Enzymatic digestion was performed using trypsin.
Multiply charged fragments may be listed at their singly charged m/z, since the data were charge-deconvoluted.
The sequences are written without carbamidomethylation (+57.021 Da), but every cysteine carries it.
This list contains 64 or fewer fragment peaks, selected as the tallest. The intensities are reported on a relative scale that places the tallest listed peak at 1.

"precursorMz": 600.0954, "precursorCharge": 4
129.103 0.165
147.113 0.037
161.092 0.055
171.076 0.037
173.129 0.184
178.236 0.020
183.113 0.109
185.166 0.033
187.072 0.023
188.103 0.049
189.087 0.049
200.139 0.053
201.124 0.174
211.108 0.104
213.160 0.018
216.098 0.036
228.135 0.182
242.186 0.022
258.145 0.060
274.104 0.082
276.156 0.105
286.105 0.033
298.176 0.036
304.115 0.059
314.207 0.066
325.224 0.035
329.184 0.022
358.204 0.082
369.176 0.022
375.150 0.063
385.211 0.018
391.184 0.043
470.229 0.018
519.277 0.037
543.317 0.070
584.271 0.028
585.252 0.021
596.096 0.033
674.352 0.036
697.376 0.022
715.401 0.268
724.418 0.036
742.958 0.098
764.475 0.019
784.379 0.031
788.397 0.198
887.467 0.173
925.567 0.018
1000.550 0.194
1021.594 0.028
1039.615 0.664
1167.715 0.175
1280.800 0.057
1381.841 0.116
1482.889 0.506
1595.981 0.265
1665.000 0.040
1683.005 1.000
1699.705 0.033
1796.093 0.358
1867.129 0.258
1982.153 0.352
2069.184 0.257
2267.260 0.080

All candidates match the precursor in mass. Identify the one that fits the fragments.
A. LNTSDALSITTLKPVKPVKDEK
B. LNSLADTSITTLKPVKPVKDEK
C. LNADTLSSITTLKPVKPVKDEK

The answer is LNTSDALSITTLKPVKPVKDEK, option A.

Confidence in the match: 99%
Assignments: 147.113 y1, 276.156 y2, 391.184 y3, 519.277 y4, 715.401 y6, 358.204 y6(2+), 1039.615 y9, 1167.715 y10, 1280.800 y11, 1381.841 y12, 1482.889 y13, 1595.981 y14, 1683.005 y15, 1796.093 y16, 1867.129 y17, 1982.153 y18, 2069.184 y19, 543.317 y20(4+), 228.135 b2, 329.184 b3, 129.103 y1-18, 258.145 y2-18, 1665.000 y15-18, 2267.260 y21-17, 211.108 b2-17, 584.271 b6-18, 585.252 b6-17, 784.379 b8-18, 200.139 a2, 161.092 int TS-28, 171.076 int TS-18, 173.129 int LS-28, 183.113 int LS-18, 187.072 int DA, 188.103 int NT-28, 189.087 int TS, 201.124 int LS, 216.098 int NT, 242.186 int LK, 274.104 int SDA, 286.105 int TSD-18, 304.115 int TSD, 314.207 int LSI, 325.224 int KPV, 375.150 int TSDA